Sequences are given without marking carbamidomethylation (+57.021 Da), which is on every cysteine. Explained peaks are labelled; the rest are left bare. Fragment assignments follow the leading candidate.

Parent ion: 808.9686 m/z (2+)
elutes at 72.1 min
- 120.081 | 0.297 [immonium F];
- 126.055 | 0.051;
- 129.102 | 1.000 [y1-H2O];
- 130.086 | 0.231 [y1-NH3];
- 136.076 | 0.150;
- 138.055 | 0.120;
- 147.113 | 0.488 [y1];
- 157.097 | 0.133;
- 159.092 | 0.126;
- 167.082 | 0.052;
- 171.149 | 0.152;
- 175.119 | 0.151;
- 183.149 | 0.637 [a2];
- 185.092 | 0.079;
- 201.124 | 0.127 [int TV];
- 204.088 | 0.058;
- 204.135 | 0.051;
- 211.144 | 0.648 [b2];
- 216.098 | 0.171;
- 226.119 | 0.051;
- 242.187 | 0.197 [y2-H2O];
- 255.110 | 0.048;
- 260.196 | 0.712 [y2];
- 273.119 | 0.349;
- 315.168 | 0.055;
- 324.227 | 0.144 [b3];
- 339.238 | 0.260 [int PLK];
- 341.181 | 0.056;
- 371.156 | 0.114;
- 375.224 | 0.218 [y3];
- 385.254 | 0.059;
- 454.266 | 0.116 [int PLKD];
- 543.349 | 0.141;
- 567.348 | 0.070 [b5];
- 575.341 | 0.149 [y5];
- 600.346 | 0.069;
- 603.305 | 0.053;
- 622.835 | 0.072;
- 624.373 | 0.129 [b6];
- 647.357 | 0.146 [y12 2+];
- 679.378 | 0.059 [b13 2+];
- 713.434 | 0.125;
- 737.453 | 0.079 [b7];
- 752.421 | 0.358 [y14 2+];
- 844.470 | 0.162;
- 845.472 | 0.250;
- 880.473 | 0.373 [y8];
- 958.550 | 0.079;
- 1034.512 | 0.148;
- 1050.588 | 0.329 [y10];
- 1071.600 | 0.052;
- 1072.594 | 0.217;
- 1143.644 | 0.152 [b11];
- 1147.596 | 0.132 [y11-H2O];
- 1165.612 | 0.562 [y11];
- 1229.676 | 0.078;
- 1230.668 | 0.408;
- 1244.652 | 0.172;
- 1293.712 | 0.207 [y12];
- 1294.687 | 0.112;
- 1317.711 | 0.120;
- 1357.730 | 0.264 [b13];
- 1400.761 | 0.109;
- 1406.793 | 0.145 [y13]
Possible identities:
1) IPLKDGIASFTVDIK | high
PTMs: none
Theoretical neutral mass: 1615.9185 Da
Mass error: +2.6 ppm
Intensity explained: 65%
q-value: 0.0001
Protein's organism: Dreissena polymorpha
Neutral mass: 1615.923 Da

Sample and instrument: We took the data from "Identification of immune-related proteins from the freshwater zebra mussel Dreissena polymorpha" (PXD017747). The specimen is from Dreissena polymorpha. Cleaved with trypsin. Instrument for these spectra: Q Exactive HF.